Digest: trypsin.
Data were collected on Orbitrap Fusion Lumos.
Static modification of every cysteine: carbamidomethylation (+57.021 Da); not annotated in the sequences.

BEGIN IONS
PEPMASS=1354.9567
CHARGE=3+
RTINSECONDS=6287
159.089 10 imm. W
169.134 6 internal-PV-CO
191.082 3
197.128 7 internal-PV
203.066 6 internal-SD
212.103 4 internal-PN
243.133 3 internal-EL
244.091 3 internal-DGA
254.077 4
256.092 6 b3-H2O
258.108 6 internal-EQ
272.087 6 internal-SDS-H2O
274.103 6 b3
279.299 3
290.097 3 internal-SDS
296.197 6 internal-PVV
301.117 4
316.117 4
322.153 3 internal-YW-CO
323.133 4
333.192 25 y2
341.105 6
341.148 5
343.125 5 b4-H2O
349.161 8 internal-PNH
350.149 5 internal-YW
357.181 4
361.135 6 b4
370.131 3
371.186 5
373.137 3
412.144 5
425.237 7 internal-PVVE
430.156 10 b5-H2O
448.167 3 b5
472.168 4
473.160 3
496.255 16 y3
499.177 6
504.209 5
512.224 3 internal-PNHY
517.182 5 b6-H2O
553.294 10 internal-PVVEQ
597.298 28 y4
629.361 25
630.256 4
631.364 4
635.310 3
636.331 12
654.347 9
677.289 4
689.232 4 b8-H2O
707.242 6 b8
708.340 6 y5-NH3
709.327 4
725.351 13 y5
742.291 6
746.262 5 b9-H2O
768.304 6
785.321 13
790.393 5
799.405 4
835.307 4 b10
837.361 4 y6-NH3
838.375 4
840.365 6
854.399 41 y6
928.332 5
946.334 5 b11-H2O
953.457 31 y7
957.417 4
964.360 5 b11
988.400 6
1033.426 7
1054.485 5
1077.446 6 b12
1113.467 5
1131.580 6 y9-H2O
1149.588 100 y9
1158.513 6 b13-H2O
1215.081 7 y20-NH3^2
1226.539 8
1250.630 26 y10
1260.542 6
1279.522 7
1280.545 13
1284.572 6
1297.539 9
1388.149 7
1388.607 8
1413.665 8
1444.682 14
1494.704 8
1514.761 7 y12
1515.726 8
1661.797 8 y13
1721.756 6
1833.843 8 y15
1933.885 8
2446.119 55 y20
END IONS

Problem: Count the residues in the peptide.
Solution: The peptide is 38 residues long.

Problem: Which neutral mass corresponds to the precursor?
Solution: Subtract 1.00728 from the m/z and multiply the result by 3: 4061.848 Da.

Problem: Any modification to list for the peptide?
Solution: No modification to report.

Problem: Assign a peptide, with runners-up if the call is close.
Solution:
#1 ASDSSSGDGAELVLGGVDPNHYTGDFTYTPVVEQTYWK (confidence 0.99)

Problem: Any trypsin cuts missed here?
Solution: There are none.

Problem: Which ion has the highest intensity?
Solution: m/z 1149.588: y9, the last 9 residues (PVVEQTYWK), charge 1+.

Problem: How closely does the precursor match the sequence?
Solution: Theoretical m/z 1354.9554; mass error +1.0 ppm.

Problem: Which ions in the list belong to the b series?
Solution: b3, b4, b5, b8, b10, b11 and b12.